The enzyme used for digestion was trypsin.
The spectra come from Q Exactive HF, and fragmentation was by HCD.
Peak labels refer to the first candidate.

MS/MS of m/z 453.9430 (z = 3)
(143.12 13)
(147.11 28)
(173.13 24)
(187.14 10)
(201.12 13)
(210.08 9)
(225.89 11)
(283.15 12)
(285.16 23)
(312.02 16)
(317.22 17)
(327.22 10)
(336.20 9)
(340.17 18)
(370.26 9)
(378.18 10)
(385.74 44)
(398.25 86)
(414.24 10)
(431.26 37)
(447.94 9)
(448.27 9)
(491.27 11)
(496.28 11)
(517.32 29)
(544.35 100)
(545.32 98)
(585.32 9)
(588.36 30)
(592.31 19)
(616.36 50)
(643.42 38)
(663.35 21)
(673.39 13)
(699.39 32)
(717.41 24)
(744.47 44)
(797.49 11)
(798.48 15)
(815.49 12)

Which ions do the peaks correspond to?
147.11 y1
317.22 y3
431.26 y4
544.35 y5
643.42 y6
744.47 y7
815.49 y8
327.22 b3
398.25 b4
545.32 b5
616.36 b6
717.41 b7
414.24 y4-NH3
797.49 y8-H2O
798.48 y8-NH3
699.39 b7-H2O
370.26 a4
517.32 a5
588.36 a6
447.94 prec-H2O(3+)
448.27 prec-NH3(3+)
173.13 internal-TV-CO
201.12 internal-TV
285.16 internal-ING

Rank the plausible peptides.
RGIAFATVINGLK
ID confidence: near certain

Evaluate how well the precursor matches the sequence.
The m/z should be 453.9417 in theory, so the error is +2.8 ppm.

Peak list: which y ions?
y1, y3, y4, y5, y6, y7 and y8.

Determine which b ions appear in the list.
b3, b4, b5, b6 and b7.